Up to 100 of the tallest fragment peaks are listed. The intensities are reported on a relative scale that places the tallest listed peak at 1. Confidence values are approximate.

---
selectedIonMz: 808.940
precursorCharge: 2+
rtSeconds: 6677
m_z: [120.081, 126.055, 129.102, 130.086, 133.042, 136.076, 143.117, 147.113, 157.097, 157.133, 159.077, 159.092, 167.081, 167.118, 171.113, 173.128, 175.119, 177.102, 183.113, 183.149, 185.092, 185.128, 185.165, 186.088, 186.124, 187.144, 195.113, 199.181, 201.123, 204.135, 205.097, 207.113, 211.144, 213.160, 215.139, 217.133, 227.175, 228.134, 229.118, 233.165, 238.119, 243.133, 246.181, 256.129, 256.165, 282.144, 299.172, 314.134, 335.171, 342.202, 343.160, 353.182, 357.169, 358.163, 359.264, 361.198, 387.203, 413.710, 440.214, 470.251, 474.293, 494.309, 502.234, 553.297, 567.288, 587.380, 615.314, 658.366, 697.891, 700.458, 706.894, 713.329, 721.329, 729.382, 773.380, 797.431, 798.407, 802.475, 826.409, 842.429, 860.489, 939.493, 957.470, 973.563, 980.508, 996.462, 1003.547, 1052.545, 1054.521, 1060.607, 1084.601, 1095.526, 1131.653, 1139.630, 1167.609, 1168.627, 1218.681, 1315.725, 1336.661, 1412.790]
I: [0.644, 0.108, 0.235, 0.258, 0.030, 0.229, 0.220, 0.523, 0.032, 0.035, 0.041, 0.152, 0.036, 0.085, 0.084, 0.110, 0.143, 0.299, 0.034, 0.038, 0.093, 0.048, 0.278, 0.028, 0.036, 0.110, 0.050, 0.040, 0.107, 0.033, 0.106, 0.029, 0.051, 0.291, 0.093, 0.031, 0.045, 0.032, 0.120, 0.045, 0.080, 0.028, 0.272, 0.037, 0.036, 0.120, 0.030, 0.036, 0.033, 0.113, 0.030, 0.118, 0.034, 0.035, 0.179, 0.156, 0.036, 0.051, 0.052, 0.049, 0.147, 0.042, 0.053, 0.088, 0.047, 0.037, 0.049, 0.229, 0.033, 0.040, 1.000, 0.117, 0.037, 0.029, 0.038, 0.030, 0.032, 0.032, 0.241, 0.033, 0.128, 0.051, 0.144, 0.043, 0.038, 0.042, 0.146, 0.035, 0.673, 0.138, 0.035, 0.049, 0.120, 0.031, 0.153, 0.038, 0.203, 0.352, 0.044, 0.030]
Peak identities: {"y1": 147.11, "y2": 246.18, "y3": 359.26, "y4": 474.29, "y5": 587.38, "y6": 700.46, "y7": 860.49, "y8": 973.56, "y9": 1060.61, "y10": 1131.65, "y11": 1218.68, "y12": 1315.73, "y12^2": 658.37, "y13": 1412.79, "y13^2": 706.89, "b2": 205.10, "y1-18": 129.10, "y1-17": 130.09, "y13-18^2": 697.89, "a2": 177.10, "int PS-28": 157.10, "int SA": 159.08, "int PS-18": 167.08, "int PP-28": 167.12, "int SL-28": 173.13, "int SL-18": 183.11, "int PS": 185.09, "int LV-28": 185.17, "int PP": 195.11, "int LL-28": 199.18, "int SL": 201.12, "int LV": 213.16, "int LL": 227.18, "int LD": 229.12, "int PSA-18": 238.12, "int PSA": 256.13, "int PPS": 282.14, "int LLD": 342.20, "int PSAS": 343.16, "int PPSA": 353.18, "int LC(cam)L": 387.20, "int PPSAS": 440.21, "int C(cam)LLD": 502.23, "int PPSASL": 553.30, "immonium F": 120.08, "immonium C(cam)": 133.04}
Putative peptide: GFPPSASLC(cam)LLDLVK - firm
Modified residues: carbamidomethylation on C9
Molecular formula: C74H121N17O21S
Calculated monoisotopic mass: 1615.8644 Da
Matched intensity: 63%
Protein: DNA-dependent protein kinase catalytic subunit (PRKDC, P78527)
Residues: 1156-1170
Protein's organism: Homo sapiens
Observed mass: 1615.865 Da
Residues the ladder does not order: G1-F2

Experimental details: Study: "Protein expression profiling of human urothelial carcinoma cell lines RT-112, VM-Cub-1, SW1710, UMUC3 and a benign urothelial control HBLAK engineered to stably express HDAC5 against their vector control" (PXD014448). The sample under study is from Homo sapiens. Recorded for this sample: strain: RT-112; material: cultured cells; genotype: HDAC5 overexpression (lentiviral); health: urothelial carcinoma; medium: DMEM GlutaMAX with 10% fetal calf serum. Proteolysis was carried out with trypsin. The spectra come from Q Exactive, and fragmentation was by HCD.